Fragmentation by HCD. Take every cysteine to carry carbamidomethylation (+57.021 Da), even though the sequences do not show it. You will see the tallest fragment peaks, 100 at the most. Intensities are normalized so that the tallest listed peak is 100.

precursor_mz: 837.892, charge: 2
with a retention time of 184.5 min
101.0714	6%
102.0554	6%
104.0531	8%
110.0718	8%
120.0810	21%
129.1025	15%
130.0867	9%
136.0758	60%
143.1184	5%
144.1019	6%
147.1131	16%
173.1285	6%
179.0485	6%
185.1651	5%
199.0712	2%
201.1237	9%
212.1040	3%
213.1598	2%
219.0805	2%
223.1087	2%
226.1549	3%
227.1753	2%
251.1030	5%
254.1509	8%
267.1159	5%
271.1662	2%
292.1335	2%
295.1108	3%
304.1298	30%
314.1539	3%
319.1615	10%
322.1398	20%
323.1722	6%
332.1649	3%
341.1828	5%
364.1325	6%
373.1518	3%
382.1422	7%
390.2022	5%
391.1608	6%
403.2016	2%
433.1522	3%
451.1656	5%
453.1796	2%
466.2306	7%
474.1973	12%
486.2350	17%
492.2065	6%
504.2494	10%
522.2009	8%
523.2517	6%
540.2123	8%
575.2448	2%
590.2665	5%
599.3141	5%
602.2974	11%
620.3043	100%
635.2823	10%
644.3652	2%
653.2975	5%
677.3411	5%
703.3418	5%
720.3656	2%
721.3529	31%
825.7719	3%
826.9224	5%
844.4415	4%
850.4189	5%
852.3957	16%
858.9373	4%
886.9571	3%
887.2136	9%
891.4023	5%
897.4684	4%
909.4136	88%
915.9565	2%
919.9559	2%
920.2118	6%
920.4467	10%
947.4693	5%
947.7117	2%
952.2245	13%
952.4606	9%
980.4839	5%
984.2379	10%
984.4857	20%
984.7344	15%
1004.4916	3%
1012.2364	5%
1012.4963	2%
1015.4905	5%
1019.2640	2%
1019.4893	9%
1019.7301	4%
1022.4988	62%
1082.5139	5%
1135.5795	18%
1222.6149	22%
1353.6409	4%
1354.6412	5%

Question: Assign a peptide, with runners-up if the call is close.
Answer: ASYMSILGMTPGFGDK - probable

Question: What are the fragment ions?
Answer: 620.3043 is y6, 909.4136 is y9, 1022.4988 is y10, 136.0758 is imm. Y, 721.3529 is y7, 304.1298 is b3-H2O, 1222.6149 is y12, 120.0810 is imm. F, 322.1398 is b3, 1135.5795 is y11, 147.1131 is y1, 852.3957 is y8, 129.1025 is y1-H2O, 474.1973 is internal PGFGD, 602.2974 is y6-H2O, 319.1615 is y3, 635.2823 is b6-H2O, 201.1237 is internal SI, 130.0867 is y1-NH3, 104.0531 is imm. M, 540.2123 is b5, 522.2009 is b5-H2O, 382.1422 is internal SYM, 466.2306 is y4, 523.2517 is y5, 173.1285 is internal SI-CO, 364.1325 is internal SYM-H2O, 251.1030 is internal SY, 703.3418 is y7-H2O, 891.4023 is y9-H2O, 267.1159 is internal YM-CO, 653.2975 is b6, 332.1649 is internal MSI, 1004.4916 is y10-H2O, 314.1539 is internal MSI-H2O, 295.1108 is internal YM, 453.1796 is b4, 223.1087 is internal SY-CO, 227.1753 is internal IL, 219.0805 is internal MS, 403.2016 is internal LGMT

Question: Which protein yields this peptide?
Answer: Glutamate dehydrogenase 1, mitochondrial (GLUD1, P00367), residues 287 to 302.